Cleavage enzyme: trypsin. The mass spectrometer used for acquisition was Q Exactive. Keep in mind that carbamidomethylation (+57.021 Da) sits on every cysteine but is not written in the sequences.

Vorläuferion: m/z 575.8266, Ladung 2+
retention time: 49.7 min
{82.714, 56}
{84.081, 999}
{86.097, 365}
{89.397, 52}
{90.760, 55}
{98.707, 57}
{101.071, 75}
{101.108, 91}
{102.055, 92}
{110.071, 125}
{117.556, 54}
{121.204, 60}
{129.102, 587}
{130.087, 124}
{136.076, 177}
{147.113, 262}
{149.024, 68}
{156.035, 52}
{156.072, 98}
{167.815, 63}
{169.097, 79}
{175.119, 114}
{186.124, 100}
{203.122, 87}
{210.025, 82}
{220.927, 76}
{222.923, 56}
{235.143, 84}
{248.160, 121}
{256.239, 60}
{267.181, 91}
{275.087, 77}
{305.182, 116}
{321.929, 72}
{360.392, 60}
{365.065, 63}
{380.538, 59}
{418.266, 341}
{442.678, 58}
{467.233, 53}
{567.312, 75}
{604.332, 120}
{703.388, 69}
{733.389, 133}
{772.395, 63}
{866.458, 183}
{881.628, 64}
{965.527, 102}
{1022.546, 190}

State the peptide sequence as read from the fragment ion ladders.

Precursor neutral mass is 1149.639 Da (m/z 575.8266, charge state 2+).

The y series goes from the C-terminus, and its starting value is water plus a proton (19.018):
y1 147.113: +128.095 = K
y2 248.160: +101.047 = T
y3 305.182: +57.022 = G
y4 418.266: +113.084 = L/I
y? 604.332: +186.066 = a gap consistent with W, or A + D, or E + G
y? 703.388: +99.056 = V
y? 866.458: +163.070 = Y
y? 965.527: +99.069 = V
y? 1022.546: +57.019 = G
Difference between MH+ and the last y ion: 128.10 = K

Take a proton (1.007) as the start and read the b series from the N-terminus:
b2 186.124: +185.117 = a gap consistent with G + K
b? 733.389: +547.265 = a gap (residues unknown)

Sequence with mass gaps: KGVYV(186.066 Da)LGTK. I and L are not distinguished.

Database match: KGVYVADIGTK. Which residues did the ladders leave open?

The gap of 186.066 is AD, calculated 186.064.
Peptide mass: 1149.639 Da (calculated).

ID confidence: secure
Peak assignments:
84.081  K-NH3 immonium
129.102  y1-H2O+
86.097  L/I immonium
418.266  y4+
147.113  y1+
1022.546  y10+
866.458  y8+
136.076  Y immonium
733.389  b7+
130.087  y1-NH3+
248.160  y2+
604.332  y6+
305.182  y3+
965.527  y9+
186.124  b2+
267.181  b3-H2O+
101.108  a1+
169.097  b2-NH3+
567.312  precursor-NH3++
703.388  y7+